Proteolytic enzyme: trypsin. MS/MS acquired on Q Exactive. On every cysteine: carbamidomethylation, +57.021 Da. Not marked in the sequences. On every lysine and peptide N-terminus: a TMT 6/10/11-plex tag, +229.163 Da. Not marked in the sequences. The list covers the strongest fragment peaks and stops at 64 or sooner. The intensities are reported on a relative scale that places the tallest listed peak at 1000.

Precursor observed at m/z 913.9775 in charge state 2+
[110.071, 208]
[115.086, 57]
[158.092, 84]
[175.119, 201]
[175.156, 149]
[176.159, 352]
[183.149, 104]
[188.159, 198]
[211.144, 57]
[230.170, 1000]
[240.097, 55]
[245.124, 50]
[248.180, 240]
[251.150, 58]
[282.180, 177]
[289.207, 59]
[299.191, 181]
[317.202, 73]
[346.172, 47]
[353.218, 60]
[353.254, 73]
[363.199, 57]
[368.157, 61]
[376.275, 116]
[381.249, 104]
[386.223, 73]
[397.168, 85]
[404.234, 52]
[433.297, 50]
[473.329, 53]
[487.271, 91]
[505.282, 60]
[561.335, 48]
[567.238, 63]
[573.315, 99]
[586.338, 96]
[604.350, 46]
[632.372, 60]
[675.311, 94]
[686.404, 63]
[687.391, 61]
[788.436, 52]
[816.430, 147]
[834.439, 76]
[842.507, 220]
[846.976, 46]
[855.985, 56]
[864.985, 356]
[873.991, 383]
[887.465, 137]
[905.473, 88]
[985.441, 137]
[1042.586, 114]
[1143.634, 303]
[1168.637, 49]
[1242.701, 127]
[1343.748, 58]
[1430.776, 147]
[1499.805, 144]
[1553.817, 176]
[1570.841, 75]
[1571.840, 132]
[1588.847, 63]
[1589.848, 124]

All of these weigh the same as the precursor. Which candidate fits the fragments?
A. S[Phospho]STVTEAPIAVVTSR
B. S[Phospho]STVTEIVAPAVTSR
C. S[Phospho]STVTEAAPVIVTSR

A.

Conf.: confident, 98%
Explained peaks:
intact tag	230.170
p-H3PO4++	864.985
y11	1143.634
y8	842.507
y1	175.119
internal API	282.180
y14	1430.776
b6-H3PO4	816.430
b7	985.441
b7-H3PO4	887.465
y12	1242.701
y10	1042.586
internal PIAV	381.249
b4-H3PO4	586.338
b3-H3PO4	487.271
b1	397.168
y1-NH3	158.092
b2-H3PO4	386.223
b3-H2O	567.238
b5-H3PO4	687.391
y6	632.372
internal APIA	353.218
y13	1343.748
y3	363.199
y2-NH3	245.124
b10-H3PO4	1168.637
y5	561.335
y3-NH3	346.172